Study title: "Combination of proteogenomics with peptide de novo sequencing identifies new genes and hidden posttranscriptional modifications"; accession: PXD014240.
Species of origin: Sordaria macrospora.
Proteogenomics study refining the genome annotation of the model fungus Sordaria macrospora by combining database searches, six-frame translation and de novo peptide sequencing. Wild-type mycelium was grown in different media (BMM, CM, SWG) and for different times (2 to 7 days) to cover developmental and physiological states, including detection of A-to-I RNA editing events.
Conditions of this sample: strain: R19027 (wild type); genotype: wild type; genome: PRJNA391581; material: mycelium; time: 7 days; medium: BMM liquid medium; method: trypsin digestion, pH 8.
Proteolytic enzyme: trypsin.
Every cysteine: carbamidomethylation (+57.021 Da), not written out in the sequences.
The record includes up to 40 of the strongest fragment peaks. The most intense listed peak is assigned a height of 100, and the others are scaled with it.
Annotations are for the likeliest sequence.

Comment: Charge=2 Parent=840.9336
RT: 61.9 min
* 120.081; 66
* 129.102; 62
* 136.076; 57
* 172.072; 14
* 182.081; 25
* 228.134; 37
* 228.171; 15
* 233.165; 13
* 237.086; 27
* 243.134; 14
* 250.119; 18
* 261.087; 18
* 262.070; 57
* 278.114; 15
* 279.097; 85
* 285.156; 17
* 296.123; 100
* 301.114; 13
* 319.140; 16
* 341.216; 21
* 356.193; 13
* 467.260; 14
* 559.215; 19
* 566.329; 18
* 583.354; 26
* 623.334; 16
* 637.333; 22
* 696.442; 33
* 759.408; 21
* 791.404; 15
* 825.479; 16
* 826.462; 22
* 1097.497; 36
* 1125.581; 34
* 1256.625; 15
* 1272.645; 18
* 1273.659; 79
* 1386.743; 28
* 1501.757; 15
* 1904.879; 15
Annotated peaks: 182.081 -> y1 +Y; 296.123 -> y2 +N; 791.404 -> y13^2; 228.171 -> b2 +VK; 583.354 -> b5 +QNL; 696.442 -> b6 +L; 825.479 -> b7 +E; 1125.581 -> b10 +EGN; 1272.645 -> b11 +F; 278.114 -> y2-18; 279.097 -> y2-17; 566.329 -> b5-17; 172.072 -> int. GN; 228.134 -> int. NL; 243.134 -> int. LE; 301.114 -> int. EGN; 319.140 -> int. GNF; 341.216 -> int. NLL; 356.193 -> int. QNL; 120.081 -> imm. F; 136.076 -> imm. Y
Suggested sequence: VKQNLLEEGNFINY
Confidence: 99%
Not ruled out: none
Formula: C76H117N19O24 | Calculated monoisotopic mass: 1679.8519 Da | Precursor error: +0.5 ppm | Cleavages seen: 9 of 13 | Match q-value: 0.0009 | Specificity: one end was not made by the enzyme